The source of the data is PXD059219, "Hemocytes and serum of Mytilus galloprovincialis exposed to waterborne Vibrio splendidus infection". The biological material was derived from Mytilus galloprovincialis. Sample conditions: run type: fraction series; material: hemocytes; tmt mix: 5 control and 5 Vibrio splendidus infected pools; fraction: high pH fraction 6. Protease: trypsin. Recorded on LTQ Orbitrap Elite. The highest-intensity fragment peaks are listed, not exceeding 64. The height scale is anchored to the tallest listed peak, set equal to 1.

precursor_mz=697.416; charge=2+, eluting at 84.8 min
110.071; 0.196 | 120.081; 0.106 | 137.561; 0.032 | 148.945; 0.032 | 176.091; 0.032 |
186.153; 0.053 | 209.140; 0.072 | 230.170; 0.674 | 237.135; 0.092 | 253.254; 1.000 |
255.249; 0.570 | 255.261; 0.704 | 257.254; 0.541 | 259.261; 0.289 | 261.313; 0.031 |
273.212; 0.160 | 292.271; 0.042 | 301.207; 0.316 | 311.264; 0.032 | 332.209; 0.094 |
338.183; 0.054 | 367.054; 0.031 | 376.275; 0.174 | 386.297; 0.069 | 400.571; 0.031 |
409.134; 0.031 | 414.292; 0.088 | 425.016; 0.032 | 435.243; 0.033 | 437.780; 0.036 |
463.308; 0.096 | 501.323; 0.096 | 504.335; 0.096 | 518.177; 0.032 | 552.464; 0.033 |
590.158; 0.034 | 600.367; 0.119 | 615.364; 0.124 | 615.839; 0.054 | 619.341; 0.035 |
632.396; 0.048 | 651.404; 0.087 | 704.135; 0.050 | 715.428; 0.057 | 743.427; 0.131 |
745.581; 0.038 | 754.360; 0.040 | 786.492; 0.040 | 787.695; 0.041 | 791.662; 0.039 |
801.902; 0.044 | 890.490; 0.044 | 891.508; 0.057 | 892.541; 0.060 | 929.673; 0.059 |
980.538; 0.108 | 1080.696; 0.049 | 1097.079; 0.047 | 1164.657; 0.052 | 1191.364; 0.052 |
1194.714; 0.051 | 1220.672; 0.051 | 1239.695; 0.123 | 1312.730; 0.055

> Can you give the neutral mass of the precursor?
1392.817 Da. Working: subtract the proton mass 1.00728 from the m/z, then multiply by 2.

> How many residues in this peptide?
Residue count: 8.

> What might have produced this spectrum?
(tmt)-AISNQFQK(tmt)
Probability: 99%

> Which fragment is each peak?
F immonium: 120.081
intact tag: 230.170
a1: 273.212
b1: 301.207
y1: 376.275
a2: 386.297
b2: 414.292
b3: 501.323
y2: 504.335
b4: 615.364
y3: 651.404
a5: 715.428
b5: 743.427
b6: 890.490
y6: 980.538

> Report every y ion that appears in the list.
y1, y2, y3 and y6.

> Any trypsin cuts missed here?
No.

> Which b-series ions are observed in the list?
b1, b2, b3, b4, b5 and b6.

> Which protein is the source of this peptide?
Bactericidal permeability increasing protein (H9AXN1), residues 180 to 187 (not unique: other genes encoding it, 1).